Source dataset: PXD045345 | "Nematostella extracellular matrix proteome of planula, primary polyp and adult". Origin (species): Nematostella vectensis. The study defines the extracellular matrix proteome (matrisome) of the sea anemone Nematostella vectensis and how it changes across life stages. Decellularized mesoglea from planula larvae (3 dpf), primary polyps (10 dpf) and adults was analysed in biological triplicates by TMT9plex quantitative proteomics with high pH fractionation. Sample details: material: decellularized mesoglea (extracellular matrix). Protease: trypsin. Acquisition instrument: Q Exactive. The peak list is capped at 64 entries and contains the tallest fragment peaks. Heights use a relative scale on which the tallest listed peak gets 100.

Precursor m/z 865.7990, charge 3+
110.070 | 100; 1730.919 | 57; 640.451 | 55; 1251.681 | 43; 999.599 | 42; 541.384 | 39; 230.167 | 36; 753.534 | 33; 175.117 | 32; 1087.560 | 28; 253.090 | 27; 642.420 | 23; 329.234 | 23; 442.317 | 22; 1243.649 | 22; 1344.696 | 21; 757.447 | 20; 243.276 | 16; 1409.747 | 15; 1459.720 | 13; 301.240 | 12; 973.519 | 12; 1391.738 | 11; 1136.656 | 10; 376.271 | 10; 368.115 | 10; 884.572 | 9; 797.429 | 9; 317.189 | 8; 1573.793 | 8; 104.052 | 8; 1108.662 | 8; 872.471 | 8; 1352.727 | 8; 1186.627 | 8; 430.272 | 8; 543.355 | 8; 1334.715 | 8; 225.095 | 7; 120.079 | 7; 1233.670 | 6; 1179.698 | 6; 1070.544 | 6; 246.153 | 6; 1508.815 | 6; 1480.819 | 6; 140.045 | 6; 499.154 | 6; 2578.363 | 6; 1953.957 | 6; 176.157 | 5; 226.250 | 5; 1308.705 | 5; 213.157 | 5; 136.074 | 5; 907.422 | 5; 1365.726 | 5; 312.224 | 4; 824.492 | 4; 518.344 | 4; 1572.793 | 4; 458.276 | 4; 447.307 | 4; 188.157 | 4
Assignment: [TMT6plex]-VLVVIMDHDTGVNTDDVILAAR - 99%
Modified residues: a TMT 6/10/11-plex tag on the N-terminus
Calculated monoisotopic mass: 2594.3941 Da
Precursor error: -7.3 ppm
Explained intensity: 81%
Cleavages seen: 21 of 21
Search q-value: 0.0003
Residues whose order the peaks leave open: none
Peak identities:
104.052: M immonium
110.070: H immonium
175.117: y1
213.157: int. LV
225.095: int. DH-CO
230.167: cleaved tag
246.153: y2
253.090: int. DH
301.240: a1
312.224: int. LVV
317.189: y3
329.234: b1
368.115: int. DHD
430.272: y4
442.317: b2
499.154: int. MDHD
541.384: b3
543.355: y5
640.451: b4
642.420: y6
753.534: b5
757.447: y7
872.471: y8
884.572: b6
973.519: y9
999.599: b7
1087.560: y10
1108.662: a8
1136.656: b8
1186.627: y11
1233.670: b9-H2O
1243.649: y12
1251.681: b9
1334.715: b10-H2O
1344.696: y13
1352.727: b10
1391.738: b11-H2O
1409.747: b11
1459.720: y14
1480.819: a12
1508.815: b12
1953.957: b16